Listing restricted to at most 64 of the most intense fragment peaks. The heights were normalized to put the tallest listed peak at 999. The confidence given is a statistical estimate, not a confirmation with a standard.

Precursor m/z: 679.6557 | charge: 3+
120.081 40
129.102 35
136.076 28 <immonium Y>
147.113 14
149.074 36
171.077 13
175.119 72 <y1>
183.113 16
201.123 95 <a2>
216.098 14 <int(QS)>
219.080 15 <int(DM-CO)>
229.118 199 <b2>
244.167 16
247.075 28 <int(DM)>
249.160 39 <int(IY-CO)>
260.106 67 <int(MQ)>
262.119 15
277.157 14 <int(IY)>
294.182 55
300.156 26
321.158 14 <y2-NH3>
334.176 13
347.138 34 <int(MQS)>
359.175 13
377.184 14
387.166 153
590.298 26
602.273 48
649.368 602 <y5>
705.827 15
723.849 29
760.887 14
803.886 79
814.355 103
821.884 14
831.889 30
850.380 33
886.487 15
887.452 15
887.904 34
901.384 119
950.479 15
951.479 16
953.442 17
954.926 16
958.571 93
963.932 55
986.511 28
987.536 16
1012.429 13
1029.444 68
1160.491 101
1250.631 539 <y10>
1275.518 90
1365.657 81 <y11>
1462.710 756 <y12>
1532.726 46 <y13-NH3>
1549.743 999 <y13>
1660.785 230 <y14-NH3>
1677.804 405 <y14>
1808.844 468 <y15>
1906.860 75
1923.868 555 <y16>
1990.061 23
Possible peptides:
1) IDMQSPN(deam)GC(cam)LRDPTIYR, probability 98%
Elemental formula: C85H137N25O29S2
Theoretical neutral mass: 2035.9455 Da
Mass error: -0.1 ppm
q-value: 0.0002
Protein's organism: Trichoplusia ni
Order taken from the database: G8-D12, P13-Y16

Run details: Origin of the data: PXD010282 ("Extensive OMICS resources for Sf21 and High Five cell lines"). The study covers Spodoptera frugiperda and Trichoplusia ni. The peptides come from proteins digested with trypsin. Where isotope peaks gave a fragment's charge, it was converted to its singly charged m/z.